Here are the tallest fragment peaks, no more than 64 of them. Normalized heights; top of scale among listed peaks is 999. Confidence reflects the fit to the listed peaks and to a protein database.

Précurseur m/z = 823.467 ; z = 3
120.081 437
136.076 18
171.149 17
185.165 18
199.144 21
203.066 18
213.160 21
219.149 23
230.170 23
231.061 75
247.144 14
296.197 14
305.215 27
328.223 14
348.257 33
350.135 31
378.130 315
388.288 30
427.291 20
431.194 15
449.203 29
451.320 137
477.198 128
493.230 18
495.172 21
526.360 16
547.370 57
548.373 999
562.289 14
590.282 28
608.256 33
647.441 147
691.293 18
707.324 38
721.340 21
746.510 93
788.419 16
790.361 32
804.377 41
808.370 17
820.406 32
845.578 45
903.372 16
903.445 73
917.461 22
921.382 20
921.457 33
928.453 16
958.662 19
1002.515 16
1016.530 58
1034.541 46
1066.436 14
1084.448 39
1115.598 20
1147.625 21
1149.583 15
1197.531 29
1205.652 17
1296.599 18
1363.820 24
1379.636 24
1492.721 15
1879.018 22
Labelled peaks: 451.320: y1 | 548.373: y2 | 647.441: y3 | 746.510: y4 | 845.578: y5 | 958.662: y6 | 231.061: b2 | 378.130: b3 | 477.198: b4 | 590.282: b5 | 921.382: b8 | 1084.448: b9 | 1197.531: b10 | 1296.599: b11 | 903.372: b8-18 | 1066.436: b9-18 | 1379.636: b12-18 | 1492.721: b13-18 | 203.066: a2 | 350.135: a3 | 449.203: a4 | 562.289: a5 | 171.149: internal VV-28 | 185.165: internal VL-28 | 199.144: internal VV | 213.160: internal VL | 219.149: internal FV-28 | 247.144: internal FV | 296.197: internal VVP | 328.223: internal TLL | 427.291: internal LVTL | 493.230: internal SEYL | 495.172: internal DSEY | 120.081: imm(F) | 136.076: imm(Y) | 305.215: whole tag
Peptide call: DDFVLDSEYLVTLLVVVPK(+304.21)
ID confidence: 99%
Modifications: a TMTpro tag on K19; Calculated monoisotopic mass: 2467.3786 Da; Explained intensity: 79%; Precursor neutral mass: 2467.379 Da

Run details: The biological material was derived from Rattus norvegicus. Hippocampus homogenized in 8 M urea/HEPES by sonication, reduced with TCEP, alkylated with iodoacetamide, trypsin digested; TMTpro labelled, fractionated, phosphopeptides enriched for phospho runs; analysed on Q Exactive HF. Peptides were generated by digestion with trypsin. Run on Q Exactive HF.